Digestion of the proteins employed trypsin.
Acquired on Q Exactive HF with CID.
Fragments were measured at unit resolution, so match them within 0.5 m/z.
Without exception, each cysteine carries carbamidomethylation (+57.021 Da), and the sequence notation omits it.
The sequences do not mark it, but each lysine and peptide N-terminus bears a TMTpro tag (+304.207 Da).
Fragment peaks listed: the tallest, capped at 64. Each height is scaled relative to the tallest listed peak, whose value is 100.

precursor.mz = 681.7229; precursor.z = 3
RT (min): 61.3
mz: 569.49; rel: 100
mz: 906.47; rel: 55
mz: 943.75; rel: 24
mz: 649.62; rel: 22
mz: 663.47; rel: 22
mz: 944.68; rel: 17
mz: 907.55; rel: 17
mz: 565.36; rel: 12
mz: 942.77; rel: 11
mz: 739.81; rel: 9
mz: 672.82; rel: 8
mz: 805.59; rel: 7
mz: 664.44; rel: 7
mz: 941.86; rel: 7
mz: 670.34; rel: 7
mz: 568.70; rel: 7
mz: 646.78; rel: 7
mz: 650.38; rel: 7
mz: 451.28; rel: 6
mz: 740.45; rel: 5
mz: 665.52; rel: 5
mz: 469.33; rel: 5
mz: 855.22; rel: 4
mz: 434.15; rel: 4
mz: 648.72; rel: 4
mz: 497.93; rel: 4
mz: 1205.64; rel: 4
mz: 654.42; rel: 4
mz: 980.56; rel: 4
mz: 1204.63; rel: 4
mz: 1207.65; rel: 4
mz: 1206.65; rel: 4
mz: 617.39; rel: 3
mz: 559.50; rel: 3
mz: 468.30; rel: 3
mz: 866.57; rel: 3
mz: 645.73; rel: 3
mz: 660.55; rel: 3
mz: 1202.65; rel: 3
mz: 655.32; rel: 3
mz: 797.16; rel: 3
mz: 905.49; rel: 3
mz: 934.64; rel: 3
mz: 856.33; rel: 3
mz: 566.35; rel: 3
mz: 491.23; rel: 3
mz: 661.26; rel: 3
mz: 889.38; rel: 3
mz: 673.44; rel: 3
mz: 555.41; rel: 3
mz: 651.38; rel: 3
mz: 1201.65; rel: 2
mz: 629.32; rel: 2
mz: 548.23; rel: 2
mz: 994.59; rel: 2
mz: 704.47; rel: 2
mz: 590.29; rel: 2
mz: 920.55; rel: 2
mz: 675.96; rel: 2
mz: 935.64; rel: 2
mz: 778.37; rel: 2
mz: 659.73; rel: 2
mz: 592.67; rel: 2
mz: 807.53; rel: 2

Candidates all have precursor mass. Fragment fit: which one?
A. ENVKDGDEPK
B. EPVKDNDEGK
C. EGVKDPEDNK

Answer: C (EGVKDPEDNK). Count the b and y ions that match: 5 for A, 7 for B and 11 for C.

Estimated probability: 0.99
Labelled peaks:
- y1, 451.28
- b2, 491.23
- y2, 565.36
- y2 isotope, 566.35
- b5(2+), 569.49
- b3, 590.29
- y3-17, 663.47
- y3-17 isotope, 664.44
- b8(2+), 739.81
- y9(2+), 805.59
- y5, 906.47
- y5 isotope, 907.55